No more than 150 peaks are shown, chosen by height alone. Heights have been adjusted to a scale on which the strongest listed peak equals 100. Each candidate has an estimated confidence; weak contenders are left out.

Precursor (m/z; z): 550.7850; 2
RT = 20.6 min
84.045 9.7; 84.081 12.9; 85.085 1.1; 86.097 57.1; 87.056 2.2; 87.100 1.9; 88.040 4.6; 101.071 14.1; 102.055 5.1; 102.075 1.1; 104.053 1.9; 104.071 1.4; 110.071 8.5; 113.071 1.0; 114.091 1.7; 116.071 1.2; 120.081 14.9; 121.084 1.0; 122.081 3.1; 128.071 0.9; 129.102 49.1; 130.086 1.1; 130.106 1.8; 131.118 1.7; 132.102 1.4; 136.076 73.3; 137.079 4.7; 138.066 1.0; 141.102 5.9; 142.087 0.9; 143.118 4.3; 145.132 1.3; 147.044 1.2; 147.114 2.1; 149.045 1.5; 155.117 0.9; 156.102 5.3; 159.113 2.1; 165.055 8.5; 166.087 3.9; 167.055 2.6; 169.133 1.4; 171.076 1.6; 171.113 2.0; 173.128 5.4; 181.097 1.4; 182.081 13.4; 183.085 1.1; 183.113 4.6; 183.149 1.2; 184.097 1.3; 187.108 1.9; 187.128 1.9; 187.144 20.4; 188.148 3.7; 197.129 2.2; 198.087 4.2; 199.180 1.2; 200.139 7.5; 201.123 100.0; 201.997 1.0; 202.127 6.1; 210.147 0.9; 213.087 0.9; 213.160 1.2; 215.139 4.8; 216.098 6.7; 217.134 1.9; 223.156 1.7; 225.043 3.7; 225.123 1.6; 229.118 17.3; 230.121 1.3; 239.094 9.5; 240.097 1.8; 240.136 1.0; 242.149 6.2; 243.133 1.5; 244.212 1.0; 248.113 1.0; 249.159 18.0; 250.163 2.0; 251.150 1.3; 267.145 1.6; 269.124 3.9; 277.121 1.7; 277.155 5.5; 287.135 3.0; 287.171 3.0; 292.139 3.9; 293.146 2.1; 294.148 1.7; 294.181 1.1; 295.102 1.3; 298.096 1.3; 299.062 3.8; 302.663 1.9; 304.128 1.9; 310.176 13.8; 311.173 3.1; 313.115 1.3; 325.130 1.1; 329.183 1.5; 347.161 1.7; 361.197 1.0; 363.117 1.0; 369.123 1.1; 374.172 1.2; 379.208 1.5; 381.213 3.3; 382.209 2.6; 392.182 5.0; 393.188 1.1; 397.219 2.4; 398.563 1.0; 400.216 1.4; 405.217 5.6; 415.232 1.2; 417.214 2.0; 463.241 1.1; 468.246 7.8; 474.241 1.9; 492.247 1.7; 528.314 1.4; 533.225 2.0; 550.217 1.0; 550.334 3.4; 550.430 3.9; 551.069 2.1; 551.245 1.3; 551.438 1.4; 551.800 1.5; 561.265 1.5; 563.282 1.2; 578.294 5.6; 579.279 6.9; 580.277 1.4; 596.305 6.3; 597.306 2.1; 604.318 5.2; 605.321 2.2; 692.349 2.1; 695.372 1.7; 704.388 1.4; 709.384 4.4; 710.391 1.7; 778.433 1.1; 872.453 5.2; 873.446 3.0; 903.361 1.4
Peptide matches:
1) DIYIQSAKY: 99%
Intensity explained: 60%
Backbone bonds with an ion: 7 of 8
From protein: Tetratricopeptide repeat protein 21B (TTC21B, Q7Z4L5)
Precursor neutral mass: 1099.555 Da
Residues whose order the peaks leave open: D1-I2
Matched peaks: 182.081: y1 +Y; 310.176: y2 +K; 381.213: y3 +A; 468.246: y4 +S; 596.305: y5 +Q; 709.384: y6 +I; 872.453: y7 +Y; 229.118: b2 +DI; 392.182: b3 +Y; 293.146: y2-NH3; 578.294: y5-H2O; 579.279: y5-NH3; 374.172: b3-H2O; 88.040: a1; 201.123: a2; 198.087: internal-QS-H2O; 200.139: internal-AK; 216.098: internal-QS; 242.149: internal-IQ; 249.159: internal-IY-CO; 269.124: internal-QSA-H2O; 277.155: internal-IY; 287.135: internal-QSA; 287.171: internal-SAK; 311.173: internal-IQS-H2O; 329.183: internal-IQS; 400.216: internal-IQSA; 415.232: internal-QSAK; 492.247: internal-YIQS; 84.045: imm(Q-NH3); 84.081: imm(K-NH3); 86.097: imm(L/I); 101.071: imm(Q); 136.076: imm(Y); 85.085: imm(K-NH3) iso1; 87.100: imm(L/I) iso1; 102.075: imm(Q) iso1; 137.079: imm(Y) iso1; 183.085: y1 iso1; 202.127: a2 iso1; 230.121: b2 iso1; 250.163: internal-IY-CO iso1; 393.188: b3 iso1; 580.277: y5-NH3 iso1; 597.306: y5 iso1; 710.391: y6 iso1

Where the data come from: Sample organism: Homo sapiens. Sample details: material: kidney tumour tissue; clinical group: renal cell carcinoma; extract: HLA class I immunopeptides (W6/32 immunoprecipitation); fraction: 2. The peptides were analyzed without enzymatic digestion. Note that the instrument was Q Exactive HF.